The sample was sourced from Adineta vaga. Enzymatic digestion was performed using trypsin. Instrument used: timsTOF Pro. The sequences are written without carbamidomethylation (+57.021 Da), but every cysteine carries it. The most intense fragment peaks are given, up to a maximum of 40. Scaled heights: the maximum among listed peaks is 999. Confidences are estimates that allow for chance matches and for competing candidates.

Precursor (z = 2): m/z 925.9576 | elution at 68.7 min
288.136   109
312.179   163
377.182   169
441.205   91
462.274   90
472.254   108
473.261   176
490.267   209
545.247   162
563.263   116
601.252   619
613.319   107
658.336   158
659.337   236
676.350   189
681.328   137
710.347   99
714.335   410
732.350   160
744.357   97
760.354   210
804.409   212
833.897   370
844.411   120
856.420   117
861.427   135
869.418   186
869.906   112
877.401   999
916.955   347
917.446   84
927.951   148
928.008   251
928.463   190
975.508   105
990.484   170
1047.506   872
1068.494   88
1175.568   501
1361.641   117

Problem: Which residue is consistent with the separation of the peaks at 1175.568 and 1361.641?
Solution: Observed difference: 186.073. Matching residue: tryptophan (W). Residue mass: 186.079.

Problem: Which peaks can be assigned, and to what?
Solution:
- y2 +HR, 312.179
- y4 +CE, 601.252
- y5 +L, 714.335
- y6 +Y, 877.401
- y7 +I, 990.484
- y8 +G, 1047.506
- y9 +Q, 1175.568
- y10 +W, 1361.641
- y10++, 681.328
- y12++ +GT, 760.354
- y13++ +F, 833.897
- y14++ +A, 869.418
- b5, 490.267
- b6 +W, 676.350
- b7 +Q, 804.409
- b8 +G, 861.427
- b5-H2O, 472.254
- b6-H2O, 658.336
- b8-NH3, 844.411
- a5, 462.274
- parent-H2O++, 916.955
- parent-NH3++, 917.446
- TW internal, 288.136
- AFGT internal, 377.182

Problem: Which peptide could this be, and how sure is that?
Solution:
#1 LAFGTWQGIYLCEHR | 0.99